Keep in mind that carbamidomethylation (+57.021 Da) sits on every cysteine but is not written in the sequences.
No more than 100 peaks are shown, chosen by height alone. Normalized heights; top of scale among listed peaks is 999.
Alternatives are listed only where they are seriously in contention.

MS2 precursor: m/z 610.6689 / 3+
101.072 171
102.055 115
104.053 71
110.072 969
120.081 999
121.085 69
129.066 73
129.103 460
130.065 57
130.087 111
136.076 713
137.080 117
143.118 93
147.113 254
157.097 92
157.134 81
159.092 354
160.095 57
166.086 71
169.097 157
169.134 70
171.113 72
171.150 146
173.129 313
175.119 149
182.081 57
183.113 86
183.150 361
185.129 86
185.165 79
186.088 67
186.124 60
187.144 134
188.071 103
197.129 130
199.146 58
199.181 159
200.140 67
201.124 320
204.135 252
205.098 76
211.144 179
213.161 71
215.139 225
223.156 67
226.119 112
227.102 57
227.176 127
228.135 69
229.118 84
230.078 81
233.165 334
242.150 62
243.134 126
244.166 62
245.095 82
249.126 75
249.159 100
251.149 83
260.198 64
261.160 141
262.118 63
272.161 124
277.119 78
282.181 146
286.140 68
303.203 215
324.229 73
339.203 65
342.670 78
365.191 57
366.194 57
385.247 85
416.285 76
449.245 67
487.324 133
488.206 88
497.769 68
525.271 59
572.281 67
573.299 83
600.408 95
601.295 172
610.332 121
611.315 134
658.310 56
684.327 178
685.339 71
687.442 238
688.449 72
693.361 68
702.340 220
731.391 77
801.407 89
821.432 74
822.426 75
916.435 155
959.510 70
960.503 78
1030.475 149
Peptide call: RDESLTVDNLSIAIVGK
Confidence in the match: 99%
Not ruled out: nothing close
Modifications: none | Matched intensity: 24% | Cleavages seen: 13 of 16 | Protein: Proteasome subunit alpha type-6 (PRE5, P40302) | Location: 202-218 | Species: Saccharomyces cerevisiae | Precursor neutral mass: 1828.985 Da | Order taken from the database: R1-S4
Ion assignments:
129.103 → y1-H2O
147.113 → y1
204.135 → y2
687.442 → y7
702.340 → b6
303.203 → y3
684.327 → b6-H2O
601.295 → b5
916.435 → b8
1030.475 → b9
487.324 → y5
102.055 → imm. E
130.087 → y1-NH3
600.408 → y6
801.407 → b7
488.206 → b4
573.299 → a5
342.670 → b6-H2O 2+
416.285 → y4
688.449 → y7 isotope
572.281 → b10 2+
244.166 → y5 2+
186.124 → y2-H2O

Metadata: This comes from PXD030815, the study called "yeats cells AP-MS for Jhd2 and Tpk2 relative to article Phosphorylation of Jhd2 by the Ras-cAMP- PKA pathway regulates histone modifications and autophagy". Sample from Saccharomyces cerevisiae. Conditions of this sample: material: affinity-purified protein complexes from cell lysate; medium: YPD rich medium; time: grown to OD600 1.0; extract: anti-FLAG or IgG bead affinity purification, on-bead trypsin digest. The digestion used trypsin. Mass spectrometer: Q Exactive HF. Fragmentation method: HCD.